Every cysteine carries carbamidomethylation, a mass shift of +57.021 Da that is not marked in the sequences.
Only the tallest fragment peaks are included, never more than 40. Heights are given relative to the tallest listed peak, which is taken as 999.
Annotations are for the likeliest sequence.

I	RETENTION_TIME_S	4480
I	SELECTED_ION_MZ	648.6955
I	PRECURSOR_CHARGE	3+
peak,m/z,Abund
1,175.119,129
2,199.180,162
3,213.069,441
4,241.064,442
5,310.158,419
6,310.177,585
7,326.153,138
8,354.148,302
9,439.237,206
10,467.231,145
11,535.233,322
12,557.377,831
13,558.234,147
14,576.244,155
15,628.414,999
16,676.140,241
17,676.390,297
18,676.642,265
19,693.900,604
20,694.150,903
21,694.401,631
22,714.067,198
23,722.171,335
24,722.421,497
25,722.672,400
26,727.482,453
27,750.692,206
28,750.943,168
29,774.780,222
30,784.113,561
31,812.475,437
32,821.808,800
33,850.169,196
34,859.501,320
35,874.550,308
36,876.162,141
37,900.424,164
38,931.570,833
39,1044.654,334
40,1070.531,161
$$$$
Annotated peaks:
- 175.12: y1
- 557.38: y5
- 628.41: y6
- 727.48: y7
- 874.55: y8
- 931.57: y9
- 1044.65: y10
- 576.24: b7
- 900.42: b10
- 1070.53: b12
- 558.23: b7-H2O
Best match: TAGASMGPVQLGFVAGVILR
Reliability: highly likely, 90%
Calculated monoisotopic mass: 1943.0663 Da | Mass error: -0.8 ppm | Intensity explained: 30% | Cleavages seen: 8 of 19 | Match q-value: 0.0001 | From protein: V-type proton ATPase subunit a (Vha100-1, Q8IML3) | Protein positions: 164-183 | Observed mass: 1943.065 Da | Residues whose order the peaks leave open: T1-G7, P8-Q10, G16-L19

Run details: Species: Drosophila melanogaster. Sample conditions: material: ovary; genotype: transgenic Zucchini-TurboID; treatment: bait: Zucchini-TurboID; extract: streptavidin-enriched biotinylated peptides. Enzymatic digestion was performed using trypsin. Peptides were fragmented with HCD and the spectra were recorded on Orbitrap Eclipse.